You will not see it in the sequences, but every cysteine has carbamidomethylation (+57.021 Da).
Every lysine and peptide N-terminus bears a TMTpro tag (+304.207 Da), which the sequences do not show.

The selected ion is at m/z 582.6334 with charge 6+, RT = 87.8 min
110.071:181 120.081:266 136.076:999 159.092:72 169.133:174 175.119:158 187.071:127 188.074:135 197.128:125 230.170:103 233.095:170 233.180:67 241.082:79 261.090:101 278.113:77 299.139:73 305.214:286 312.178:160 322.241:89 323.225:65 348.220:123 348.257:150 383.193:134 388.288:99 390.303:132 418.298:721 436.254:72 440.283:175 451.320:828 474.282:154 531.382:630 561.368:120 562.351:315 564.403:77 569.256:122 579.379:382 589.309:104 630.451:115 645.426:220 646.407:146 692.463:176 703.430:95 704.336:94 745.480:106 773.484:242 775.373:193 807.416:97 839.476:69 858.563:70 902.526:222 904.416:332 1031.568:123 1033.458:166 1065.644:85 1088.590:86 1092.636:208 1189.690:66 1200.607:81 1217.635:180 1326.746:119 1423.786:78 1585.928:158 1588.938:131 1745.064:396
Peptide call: LLNQEEGEYYNVPVADADNCSLLQK (fairly confident, 90%)
Chemical formula: C140[13C]14H242N34[15N]4O51S; Calculated monoisotopic mass: 3489.7583 Da; Precursor error: -0.4 ppm; Bond coverage: 11 of 24; Protein: Protein kinase C gamma type (Prkcg, P63319); Order not fixed by the main ion series: Y9-L22
Fragment annotation: 136.076 [imm. Y]; 169.133 [VP-CO internal]; 187.071 [EG internal]; 197.128 [VP internal]; 278.113 [YN internal]; 305.214 [cleaved tag]; 383.193 [PVAD internal]; 390.303 [a1]; 418.298 [b1]; 451.320 [y1]; 531.382 [b2]; 561.368 [y2-H2O]; 562.351 [y2-NH3]; 569.256 [PVADAD internal]; 579.379 [y2]; 645.426 [b3]; 692.463 [y3]; 773.484 [b4]; 902.526 [b5]; 1031.568 [b6]; 1088.590 [b7]; 1200.607 [b8-NH3]; 1217.635 [b8]

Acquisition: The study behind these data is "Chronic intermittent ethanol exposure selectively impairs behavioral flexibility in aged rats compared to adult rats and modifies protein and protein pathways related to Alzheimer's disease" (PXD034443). The sample was taken from Rattus norvegicus. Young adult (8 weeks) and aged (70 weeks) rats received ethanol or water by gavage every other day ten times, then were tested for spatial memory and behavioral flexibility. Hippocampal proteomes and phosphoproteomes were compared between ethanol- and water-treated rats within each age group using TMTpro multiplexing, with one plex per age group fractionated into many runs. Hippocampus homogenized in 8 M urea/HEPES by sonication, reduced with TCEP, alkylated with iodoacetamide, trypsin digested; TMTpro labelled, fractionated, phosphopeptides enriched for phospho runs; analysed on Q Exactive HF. Protease for the digest: trypsin. What were the spectra measured on? Q Exactive HF.